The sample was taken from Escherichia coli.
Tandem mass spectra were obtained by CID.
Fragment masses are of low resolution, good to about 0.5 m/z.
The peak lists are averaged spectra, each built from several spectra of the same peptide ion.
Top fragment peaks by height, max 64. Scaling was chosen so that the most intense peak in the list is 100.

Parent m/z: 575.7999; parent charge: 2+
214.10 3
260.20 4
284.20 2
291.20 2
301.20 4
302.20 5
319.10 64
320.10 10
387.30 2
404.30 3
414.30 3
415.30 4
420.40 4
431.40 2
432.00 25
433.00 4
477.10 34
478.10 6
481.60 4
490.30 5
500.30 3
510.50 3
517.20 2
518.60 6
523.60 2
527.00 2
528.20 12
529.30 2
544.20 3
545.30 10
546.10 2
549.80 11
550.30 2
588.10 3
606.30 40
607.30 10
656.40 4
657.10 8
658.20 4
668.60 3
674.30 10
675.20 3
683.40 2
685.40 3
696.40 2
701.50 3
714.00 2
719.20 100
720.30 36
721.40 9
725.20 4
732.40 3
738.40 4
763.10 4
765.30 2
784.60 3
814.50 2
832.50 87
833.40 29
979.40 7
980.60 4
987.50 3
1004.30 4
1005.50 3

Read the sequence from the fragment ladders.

Precursor m/z 575.7999, charge 2+, neutral mass 1149.585 Da.

Starting from water plus a proton (19.018), the y series reads from the C-terminus:
y2 260.20: +241.18 = a mass that would fit K/Q + L/I
y4 477.10: +216.90 = a mass that would fit C + N
y5 606.30: +129.20 = E
y6 719.20: +112.90 = L/I
y7 832.50: +113.30 = L/I
y8 979.40: +146.90 = F
Delta mass, final y ion to intact peptide (MH+): 171.19 = a mass that would fit G + N

Stepping through the b ions from the N-terminus, beginning from a proton (1.007):
b(n) 319.10: +318.09 = a gap of unknown composition
b(n) 432.00: +112.90 = L/I
b(n) 545.30: +113.30 = L/I
b(n) 674.30: +129.00 = E
b(n) 1004.30: +330.00 = a gap of unknown composition
Last b ion to whole peptide (MH+, less water): 128.28 = K/Q

Between the cleavages of b 1004.30 and y 260.20, by the precursor mass: 112.90 = L/I

These singly charged ions give only part of the sequence: <gap 171.19>FLLE<gap 216.90>L(K/Q). Each L may be isoleucine.

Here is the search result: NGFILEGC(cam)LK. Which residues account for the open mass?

171.19 Da is NG, whose residues add up to 171.064.
216.90 Da is GC(cam), whose residues add up to 217.052.
Total: 1149.585 Da calculated, 1149.585 Da from the precursor.

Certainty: 99%
Interpreted peaks: y2 = 260.20; y4 = 477.10; y5 = 606.30; y6 = 719.20; y7 = 832.50; y8 = 979.40; b3 = 319.10; b4 = 432.00; b5 = 545.30; b6 = 674.30; b9 = 1004.30; y5-H2O = 588.10; b5-NH3 = 528.20; b6-H2O = 656.40; a3 = 291.20; b4 isotope = 433.00; y4 isotope = 478.10; b5-NH3 isotope = 529.30; y5 isotope = 607.30; b6 isotope = 675.20; y6 isotope = 720.30; y7 isotope = 833.40; y8 isotope = 980.60